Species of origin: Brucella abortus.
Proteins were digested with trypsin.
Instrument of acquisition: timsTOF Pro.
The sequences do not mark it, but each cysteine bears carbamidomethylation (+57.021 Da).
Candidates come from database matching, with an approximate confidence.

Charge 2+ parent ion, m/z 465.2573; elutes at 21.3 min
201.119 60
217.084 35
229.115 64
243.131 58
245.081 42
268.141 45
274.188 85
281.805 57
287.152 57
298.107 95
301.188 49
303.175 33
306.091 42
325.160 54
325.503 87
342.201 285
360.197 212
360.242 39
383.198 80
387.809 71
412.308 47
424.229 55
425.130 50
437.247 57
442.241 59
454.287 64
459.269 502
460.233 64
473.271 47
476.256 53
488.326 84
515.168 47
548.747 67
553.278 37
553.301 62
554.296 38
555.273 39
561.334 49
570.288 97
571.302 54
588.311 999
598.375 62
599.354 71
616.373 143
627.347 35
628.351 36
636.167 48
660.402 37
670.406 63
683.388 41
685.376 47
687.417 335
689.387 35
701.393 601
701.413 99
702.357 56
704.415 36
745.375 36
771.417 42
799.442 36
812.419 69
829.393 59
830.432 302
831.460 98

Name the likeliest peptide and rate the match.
{"VELEVGGAR": "99%"}

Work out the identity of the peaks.
229.12 is b2; 243.13 is int EL; 303.18 is y3; 342.20 is b3; 360.20 is y4; 442.24 is y5-NH3; 459.27 is y5; 570.29 is y6-H2O; 588.31 is y6; 627.35 is b6; 683.39 is y7-H2O; 701.39 is y7; 812.42 is y8-H2O; 830.43 is y8

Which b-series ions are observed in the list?
b2, b3 and b6.